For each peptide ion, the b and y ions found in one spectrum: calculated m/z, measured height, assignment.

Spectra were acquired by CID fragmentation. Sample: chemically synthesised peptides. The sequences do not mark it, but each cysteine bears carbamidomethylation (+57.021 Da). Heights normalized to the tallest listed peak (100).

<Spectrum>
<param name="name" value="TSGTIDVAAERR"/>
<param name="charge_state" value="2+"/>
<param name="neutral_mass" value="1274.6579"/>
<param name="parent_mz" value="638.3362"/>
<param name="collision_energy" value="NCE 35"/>
<x>246.108 331.220 347.156 351.206 408.720 460.240 465.262 515.786 531.300 544.296 575.267 587.812 602.337 674.336 701.405 745.373 816.410 929.516 945.452 1101.553</x>
<relInt>1 33 4 100 7 5 4 12 6 26 19 10 10 2 68 2 8 2 6 16</relInt>
<annotation>"b3" "y2" "b4" "y6^2" "y7^2" "b5" "y8^2" "y9^2" "y4" "y10^2" "b6" "y11^2" "y5" "b7" "y6" "b8" "b9" "y8" "b10" "b11"</annotation>
</Spectrum>

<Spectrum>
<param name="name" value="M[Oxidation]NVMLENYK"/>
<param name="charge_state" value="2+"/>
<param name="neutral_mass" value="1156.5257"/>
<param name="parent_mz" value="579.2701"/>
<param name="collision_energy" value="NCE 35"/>
<x>262.086 310.176 333.676 361.154 399.197 424.219 448.731 492.194 505.752 553.262 605.279 666.346 734.321 797.386 848.364 896.455 1010.498 1011.427</x>
<relInt>19 4 3 47 5 11 4 10 2 27 7 35 5 100 3 26 3 4</relInt>
<annotation>"b2" "y2" "y5^2" "b3" "y6^2" "y3" "y7^2" "b4" "y8^2" "y4" "b5" "y5" "b6" "y6" "b7" "y7" "y8" "b8"</annotation>
</Spectrum>

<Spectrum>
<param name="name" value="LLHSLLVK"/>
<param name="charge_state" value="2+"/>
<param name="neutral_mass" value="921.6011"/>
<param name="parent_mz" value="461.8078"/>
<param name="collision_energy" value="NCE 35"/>
<x>147.113 227.175 246.181 348.724 359.265 364.234 388.755 405.266 451.266 472.349 559.381 564.350 677.434 696.440 776.503 809.524</x>
<relInt>3 6 2 100 2 9 1 13 2 2 18 6 3 36 6 2</relInt>
<annotation>"y1" "b2" "y2" "y6^2" "y3" "b3" "b7^2" "y7^2" "b4" "y4" "y5" "b5" "b6" "y6" "b7" "y7"</annotation>
</Spectrum>

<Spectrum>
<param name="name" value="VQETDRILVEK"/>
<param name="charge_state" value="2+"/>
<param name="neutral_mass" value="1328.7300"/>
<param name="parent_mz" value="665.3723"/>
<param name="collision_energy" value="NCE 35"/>
<x>228.134 276.155 357.177 365.180 375.224 421.722 458.225 478.264 487.287 488.308 527.798 551.809 573.251 592.320 601.392 615.838 729.353 757.493 842.437 872.520 955.521 973.568 1054.589 1102.610 1183.632 1230.669</x>
<relInt>11 20 10 1 24 5 2 7 3 13 3 16 13 4 6 33 13 48 18 6 63 21 100 37 58 1</relInt>
<annotation>"b2" "y2" "b3" "b6^2" "y3" "b7^2" "b4" "b8^2" "y8^2" "y4" "b9^2" "y9^2" "b5" "b10^2" "y5" "y10^2" "b6" "y6" "b7" "y7" "b8" "y8" "b9" "y9" "b10" "y10"</annotation>
</Spectrum>

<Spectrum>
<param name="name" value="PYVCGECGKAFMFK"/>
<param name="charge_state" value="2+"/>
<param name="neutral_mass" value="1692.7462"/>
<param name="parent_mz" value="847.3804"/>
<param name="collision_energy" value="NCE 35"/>
<x>261.123 294.181 360.192 425.222 494.741 520.222 526.220 559.262 561.739 572.290 577.244 587.773 635.273 643.327 667.788 700.793 706.286 717.322 771.422 774.328 798.854 828.444 866.317 923.339 988.474 1051.434 1117.517 1122.471 1174.538 1269.539 1334.569 1400.580 1433.637 1547.648</x>
<relInt>23 16 14 19 2 17 1 3 4 25 7 4 6 29 18 17 27 100 7 20 40 21 10 4 39 21 9 15 51 26 54 28 17 14</relInt>
<annotation>"b2" "y2" "b3" "y3" "y8^2" "b4" "b9^2" "y9^2" "b10^2" "y4" "b5" "y10^2" "b11^2" "y5" "y11^2" "b12^2" "b6" "y12^2" "y6" "b13^2" "y13^2" "y7" "b7" "b8" "y8" "b9" "y9" "b10" "y10" "b11" "y11" "b12" "y12" "b13"</annotation>
</Spectrum>

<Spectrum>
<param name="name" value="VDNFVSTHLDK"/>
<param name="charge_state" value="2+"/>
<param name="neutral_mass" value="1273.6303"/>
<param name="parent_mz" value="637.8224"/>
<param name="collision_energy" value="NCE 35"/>
<x>215.103 262.140 329.146 375.224 473.753 476.214 512.283 530.775 575.282 588.288 613.330 662.314 700.362 763.362 799.431 900.421 946.499 1013.505 1060.542 1128.532 1175.569</x>
<relInt>4 12 11 7 3 24 13 46 11 27 17 1 100 2 84 6 19 11 10 11 3</relInt>
<annotation>"b2" "y2" "b3" "y3" "y8^2" "b4" "y4" "y9^2" "b5" "y10^2" "y5" "b6" "y6" "b7" "y7" "b8" "y8" "b9" "y9" "b10" "y10"</annotation>
</Spectrum>

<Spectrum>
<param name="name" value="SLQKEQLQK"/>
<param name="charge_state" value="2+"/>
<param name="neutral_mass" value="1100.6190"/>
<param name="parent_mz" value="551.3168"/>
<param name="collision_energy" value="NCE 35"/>
<x>201.123 258.661 275.171 329.182 357.693 387.229 388.255 414.235 451.259 457.277 478.264 507.801 516.314 586.320 645.357 714.378 773.452 827.462 901.510 955.521</x>
<relInt>16 16 12 11 1 4 17 4 41 9 7 21 33 17 81 16 100 31 43 35</relInt>
<annotation>"b2" "y4^2" "y2" "b3" "b6^2" "y6^2" "y3" "b7^2" "y7^2" "b4" "b8^2" "y8^2" "y4" "b5" "y5" "b6" "y6" "b7" "y7" "b8"</annotation>
</Spectrum>

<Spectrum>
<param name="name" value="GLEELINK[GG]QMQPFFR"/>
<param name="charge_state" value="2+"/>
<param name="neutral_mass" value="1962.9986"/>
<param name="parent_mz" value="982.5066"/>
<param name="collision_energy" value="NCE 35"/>
<x>300.155 322.187 429.198 469.256 506.277 542.282 566.309 570.306 598.306 655.366 694.367 699.856 711.869 748.382 768.411 769.409 825.408 832.932 897.454 953.466 953.996 1011.547 1139.605 1195.604 1270.646 1309.647 1398.705 1422.731 1495.757 1535.815 1642.826 1789.894</x>
<relInt>1 3 2 4 1 8 100 1 2 8 26 2 4 1 6 4 20 8 8 24 15 8 7 11 12 26 40 8 1 1 3 4</relInt>
<annotation>"b3" "y2" "b4" "y3" "b8^2" "b5" "y4" "b9^2" "y8^2" "b6" "y5" "b11^2" "y10^2" "b12^2" "y11^2" "b7" "y6" "y12^2" "y13^2" "y7" "y14^2" "b8" "b9" "y8" "b10" "y9" "b11" "y10" "b12" "y11" "b13" "b14"</annotation>
</Spectrum>

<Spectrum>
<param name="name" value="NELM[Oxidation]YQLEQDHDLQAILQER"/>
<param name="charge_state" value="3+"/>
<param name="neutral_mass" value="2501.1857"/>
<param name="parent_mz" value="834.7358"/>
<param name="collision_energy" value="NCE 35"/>
<x>244.093 304.162 357.177 429.246 432.220 485.788 504.212 545.304 611.831 658.388 667.276 669.344 709.306 729.425 733.373 766.820 795.334 797.895 823.362 854.437 857.484 887.391 908.418 918.466 922.910 970.568 979.452 999.998 1035.994 1037.461 1073.515 1085.595 1100.023 1130.057 1164.544 1165.519 1194.579 1222.654 1280.546</x>
<relInt>4 2 10 3 6 2 8 20 6 12 5 11 3 21 13 5 7 17 15 21 11 7 7 22 14 8 14 73 3 4 78 5 2 100 3 3 2 2 2</relInt>
<annotation>"b2" "y2" "b3" "y7^2" "y3" "y8^2" "b4" "y4" "y10^2" "y5" "b5" "y11^2" "b11^2" "y6" "y12^2" "b12^2" "b6" "y13^2" "b13^2" "y14^2" "y7" "b14^2" "b7" "y15^2" "b15^2" "y8" "b16^2" "y16^2" "b17^2" "b8" "y17^2" "y9" "b18^2" "y18^2" "b19^2" "b9" "y19^2" "y10" "b10"</annotation>
</Spectrum>

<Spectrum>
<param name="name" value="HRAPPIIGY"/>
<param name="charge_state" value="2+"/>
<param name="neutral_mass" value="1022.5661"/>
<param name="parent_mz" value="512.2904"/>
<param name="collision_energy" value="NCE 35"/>
<x>182.081 231.632 239.103 280.159 294.167 336.701 352.187 365.204 393.243 421.753 462.257 559.310 562.324 659.376 672.394 730.413 785.478 842.500 886.515</x>
<relInt>23 1 13 9 11 25 13 11 89 100 2 1 2 9 59 8 22 28 2</relInt>
<annotation>"y1" "b4^2" "y2" "b5^2" "b2" "b6^2" "y3" "b3" "b7^2" "b8^2" "b4" "b5" "y5" "y6" "b6" "y7" "b7" "b8" "y8"</annotation>
</Spectrum>

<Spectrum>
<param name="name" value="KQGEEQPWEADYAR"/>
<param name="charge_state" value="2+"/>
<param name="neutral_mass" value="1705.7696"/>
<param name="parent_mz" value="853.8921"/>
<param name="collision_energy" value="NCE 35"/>
<x>257.161 409.219 443.225 504.233 524.246 572.267 595.283 700.326 724.326 725.815 789.845 797.379 910.405 983.458 1007.458 1112.501 1135.517 1183.538 1264.559 1298.565 1393.602 1450.623 1532.665 1578.682</x>
<relInt>1 28 3 1 6 8 19 16 10 5 15 1 6 4 100 8 14 3 15 17 3 22 2 3</relInt>
<annotation>"b2" "y3" "b4" "y8^2" "y4" "b5" "y5" "b6" "y6" "y12^2" "y13^2" "b7" "y7" "b8" "y8" "b9" "y9" "b10" "y10" "b11" "y11" "y12" "b13" "y13"</annotation>
</Spectrum>

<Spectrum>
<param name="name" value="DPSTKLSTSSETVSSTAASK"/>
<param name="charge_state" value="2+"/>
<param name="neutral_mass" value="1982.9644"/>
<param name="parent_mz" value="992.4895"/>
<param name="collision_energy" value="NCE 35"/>
<x>642.346 651.331 750.399 792.410 830.425 842.934 851.447 886.450 917.457 934.976 1067.521 1154.554 1255.601 1333.648 1342.633 1455.717</x>
<relInt>2 4 1 2 1 3 3 5 5 100 3 5 4 2 10 6</relInt>
<annotation>"b6" "y7" "y8" "y16^2" "b8" "y17^2" "y9" "y18^2" "b9" "y19^2" "y11" "y12" "y13" "b13" "y14" "y15"</annotation>
</Spectrum>